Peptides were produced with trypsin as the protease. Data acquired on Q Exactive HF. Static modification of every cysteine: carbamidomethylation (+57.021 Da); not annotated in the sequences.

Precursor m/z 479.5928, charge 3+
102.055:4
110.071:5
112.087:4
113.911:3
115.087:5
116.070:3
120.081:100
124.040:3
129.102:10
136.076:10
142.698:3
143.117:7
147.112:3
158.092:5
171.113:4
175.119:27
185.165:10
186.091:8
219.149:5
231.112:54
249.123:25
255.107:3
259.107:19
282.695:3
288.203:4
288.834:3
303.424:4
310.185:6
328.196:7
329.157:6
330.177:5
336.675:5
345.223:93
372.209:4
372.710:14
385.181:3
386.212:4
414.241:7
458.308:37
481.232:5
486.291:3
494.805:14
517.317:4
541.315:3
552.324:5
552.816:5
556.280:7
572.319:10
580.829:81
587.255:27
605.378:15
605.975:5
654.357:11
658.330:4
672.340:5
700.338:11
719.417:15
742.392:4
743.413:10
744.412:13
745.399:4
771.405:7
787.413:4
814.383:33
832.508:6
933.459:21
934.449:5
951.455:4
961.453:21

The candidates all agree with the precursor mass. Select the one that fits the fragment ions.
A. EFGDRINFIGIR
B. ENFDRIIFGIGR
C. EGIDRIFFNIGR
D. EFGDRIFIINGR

A

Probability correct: 0.99
Identified fragments: 175.119 [y1], 288.203 [y2], 345.223 [y3], 458.308 [y4], 605.378 [y5], 719.417 [y6], 832.508 [y7], 494.805 [y8²⁺], 552.324 [y9²⁺], 580.829 [y10²⁺], 654.357 [y11²⁺], 158.092 [y1-NH3], 328.196 [y3-NH3], 486.291 [y8-NH3²⁺], 572.319 [y10-NH3²⁺], 259.107 [b2-H2O], 587.255 [b5-H2O], 700.338 [b6-H2O], 814.383 [b7-H2O], 961.453 [b8-H2O], 481.232 [b8-H2O²⁺], 102.055 [a1], 249.123 [a2], 143.117 [internal IG-CO], 171.113 [internal IG], 329.157 [internal GDR], 112.087 [Imm-R-NH3], 120.081 [Imm-F]